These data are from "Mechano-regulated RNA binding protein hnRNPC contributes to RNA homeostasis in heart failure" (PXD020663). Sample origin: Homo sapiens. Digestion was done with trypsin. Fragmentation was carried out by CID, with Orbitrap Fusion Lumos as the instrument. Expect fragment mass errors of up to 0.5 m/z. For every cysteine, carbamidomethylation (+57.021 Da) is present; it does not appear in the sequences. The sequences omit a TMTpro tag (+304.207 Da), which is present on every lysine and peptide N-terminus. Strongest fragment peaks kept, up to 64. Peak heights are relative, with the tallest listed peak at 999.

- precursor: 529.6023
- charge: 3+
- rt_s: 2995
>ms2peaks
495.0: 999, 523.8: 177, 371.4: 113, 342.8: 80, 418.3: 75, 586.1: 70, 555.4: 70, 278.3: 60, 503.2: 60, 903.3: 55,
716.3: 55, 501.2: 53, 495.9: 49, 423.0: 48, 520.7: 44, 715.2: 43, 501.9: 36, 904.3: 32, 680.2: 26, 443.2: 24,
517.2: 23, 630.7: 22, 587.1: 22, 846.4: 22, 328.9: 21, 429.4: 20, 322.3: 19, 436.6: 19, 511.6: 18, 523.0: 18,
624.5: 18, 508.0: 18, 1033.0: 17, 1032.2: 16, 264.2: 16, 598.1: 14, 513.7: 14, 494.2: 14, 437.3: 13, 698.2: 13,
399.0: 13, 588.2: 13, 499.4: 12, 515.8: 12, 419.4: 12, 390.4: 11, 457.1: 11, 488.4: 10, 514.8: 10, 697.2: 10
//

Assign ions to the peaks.
423.0	y3+ +TFR
586.1	y4+ +Y
715.2	y5+ +E
846.4	y6+ +M
903.3	y7+ +G
418.3	b1+ +L
555.4	b2+ +H
278.3	b2++
342.8	b3++ +E
371.4	b4++ +G
501.2	b6++ +ME
443.2	y7-H2O++
523.8	precursor-H2O+++
419.4	b1+ M+1
587.1	y4+ M+1
904.3	y7+ M+1

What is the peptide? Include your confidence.
LHEGMEYTFR, 0.99

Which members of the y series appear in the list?
y3, y4, y5, y6 and y7.